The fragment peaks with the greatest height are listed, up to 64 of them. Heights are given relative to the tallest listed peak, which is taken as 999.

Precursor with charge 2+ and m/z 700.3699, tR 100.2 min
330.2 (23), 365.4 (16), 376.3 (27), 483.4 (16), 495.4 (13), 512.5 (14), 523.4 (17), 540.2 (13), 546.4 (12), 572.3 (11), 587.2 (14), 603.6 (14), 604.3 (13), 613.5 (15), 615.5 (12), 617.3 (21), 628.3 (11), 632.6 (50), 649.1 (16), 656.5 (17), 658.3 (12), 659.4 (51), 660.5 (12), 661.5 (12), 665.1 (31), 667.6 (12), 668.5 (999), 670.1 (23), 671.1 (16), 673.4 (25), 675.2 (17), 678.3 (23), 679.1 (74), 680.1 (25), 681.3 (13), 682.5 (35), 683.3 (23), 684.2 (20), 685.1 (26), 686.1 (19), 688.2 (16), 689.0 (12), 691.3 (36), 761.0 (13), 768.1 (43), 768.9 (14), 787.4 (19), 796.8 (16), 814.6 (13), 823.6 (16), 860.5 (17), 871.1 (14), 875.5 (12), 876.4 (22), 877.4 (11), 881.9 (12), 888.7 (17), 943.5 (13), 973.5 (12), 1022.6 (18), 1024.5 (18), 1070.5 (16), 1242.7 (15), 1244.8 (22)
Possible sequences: {"(+229.16)-YM(+15.99)SSYFK(+229.16)": "probable"}
Mass error: -0.5 ppm
Cleavages seen: 1 of 6
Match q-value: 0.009
Protein match: Nebulin (Neb, A0A571BF58)
Protein's organism: Mus musculus
Peak assignments: 668.5 (y(3)-H2O), 691.3 (precursor-H2O++), 376.3 (y(1))

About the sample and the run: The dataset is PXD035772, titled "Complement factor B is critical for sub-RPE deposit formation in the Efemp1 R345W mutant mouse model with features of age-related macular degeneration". The analysed material came from Mus musculus. Peptides were produced with trypsin as the protease. MS2 spectra: CID, acquired on Orbitrap Fusion Lumos. Expect fragment mass errors of up to 0.5 m/z.